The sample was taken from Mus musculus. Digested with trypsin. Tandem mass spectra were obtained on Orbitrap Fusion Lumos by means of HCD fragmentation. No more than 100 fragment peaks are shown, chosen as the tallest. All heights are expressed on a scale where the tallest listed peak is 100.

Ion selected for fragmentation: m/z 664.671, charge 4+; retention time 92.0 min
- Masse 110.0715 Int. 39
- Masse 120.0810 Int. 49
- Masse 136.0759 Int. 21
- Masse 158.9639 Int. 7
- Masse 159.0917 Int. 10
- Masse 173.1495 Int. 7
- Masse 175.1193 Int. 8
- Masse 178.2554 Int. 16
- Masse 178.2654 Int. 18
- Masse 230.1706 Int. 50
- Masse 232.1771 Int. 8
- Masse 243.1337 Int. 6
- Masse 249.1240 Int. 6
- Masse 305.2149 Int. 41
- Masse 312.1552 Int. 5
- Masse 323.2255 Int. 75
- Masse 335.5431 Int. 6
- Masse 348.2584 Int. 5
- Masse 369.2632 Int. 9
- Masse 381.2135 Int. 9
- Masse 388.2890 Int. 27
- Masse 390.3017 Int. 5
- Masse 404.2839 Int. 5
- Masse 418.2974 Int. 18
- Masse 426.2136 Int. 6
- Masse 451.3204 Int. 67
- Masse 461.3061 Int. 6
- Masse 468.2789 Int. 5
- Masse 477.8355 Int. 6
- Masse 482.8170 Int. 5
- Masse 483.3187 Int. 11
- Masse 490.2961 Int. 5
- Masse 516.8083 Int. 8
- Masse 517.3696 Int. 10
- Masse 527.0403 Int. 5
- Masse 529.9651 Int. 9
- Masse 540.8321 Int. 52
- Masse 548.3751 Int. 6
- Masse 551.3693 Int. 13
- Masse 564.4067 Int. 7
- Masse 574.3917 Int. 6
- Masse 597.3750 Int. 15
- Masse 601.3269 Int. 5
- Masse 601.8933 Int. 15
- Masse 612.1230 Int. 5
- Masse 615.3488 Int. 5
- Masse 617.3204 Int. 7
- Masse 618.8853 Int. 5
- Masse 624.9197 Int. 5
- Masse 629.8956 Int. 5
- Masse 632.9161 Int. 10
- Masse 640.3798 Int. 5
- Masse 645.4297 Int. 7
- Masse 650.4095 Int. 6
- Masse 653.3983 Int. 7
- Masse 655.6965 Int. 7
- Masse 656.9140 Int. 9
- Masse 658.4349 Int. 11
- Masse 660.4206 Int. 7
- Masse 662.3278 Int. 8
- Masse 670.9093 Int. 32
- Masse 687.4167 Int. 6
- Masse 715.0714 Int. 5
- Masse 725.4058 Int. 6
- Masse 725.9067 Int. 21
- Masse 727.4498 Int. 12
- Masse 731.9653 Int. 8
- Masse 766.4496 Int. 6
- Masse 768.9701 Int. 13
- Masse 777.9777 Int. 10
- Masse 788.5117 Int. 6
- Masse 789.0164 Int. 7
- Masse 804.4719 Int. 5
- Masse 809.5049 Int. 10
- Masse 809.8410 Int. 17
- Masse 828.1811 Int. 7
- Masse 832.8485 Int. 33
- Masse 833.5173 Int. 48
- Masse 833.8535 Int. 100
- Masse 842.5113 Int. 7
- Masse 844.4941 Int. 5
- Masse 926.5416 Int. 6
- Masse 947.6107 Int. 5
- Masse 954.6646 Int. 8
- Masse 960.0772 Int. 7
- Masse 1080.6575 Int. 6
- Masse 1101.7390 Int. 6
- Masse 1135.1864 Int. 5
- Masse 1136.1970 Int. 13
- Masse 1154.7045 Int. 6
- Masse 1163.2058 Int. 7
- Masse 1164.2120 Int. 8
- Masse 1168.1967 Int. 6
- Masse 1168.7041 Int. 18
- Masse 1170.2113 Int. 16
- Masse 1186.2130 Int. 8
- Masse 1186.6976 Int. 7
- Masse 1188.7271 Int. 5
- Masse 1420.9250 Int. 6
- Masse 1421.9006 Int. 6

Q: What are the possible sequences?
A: [TMTpro]-K[TMTpro]VEDLFLTFAK[TMTpro]K[TMTpro]
P(correct): 0.99

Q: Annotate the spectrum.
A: 451.3204 -> y1+ | 954.6646 -> y3+ | 477.8355 -> y3++ | 1101.7390 -> y4+ | 551.3693 -> y4++ | 601.8933 -> y5++ | 658.4349 -> y6++ | 731.9653 -> y7++ | 788.5117 -> y8++ | 960.0772 -> y11++ | 369.2632 -> b1++ | 483.3187 -> b3++ | 1080.6575 -> b4+ | 540.8321 -> b4++ | 597.3750 -> b5++ | 670.9093 -> b6++ | 727.4498 -> b7++ | 777.9777 -> b8++ | 947.6107 -> b3-H2O+ | 768.9701 -> b8-H2O++ | 842.5113 -> b9-H2O++ | 660.4206 -> parent-NH3++++ | 120.0810 -> F immonium | 305.2149 -> tag ion | 789.0164 -> y8++ 13C

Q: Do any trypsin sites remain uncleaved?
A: Number missed: 2, directly after K1 and K11.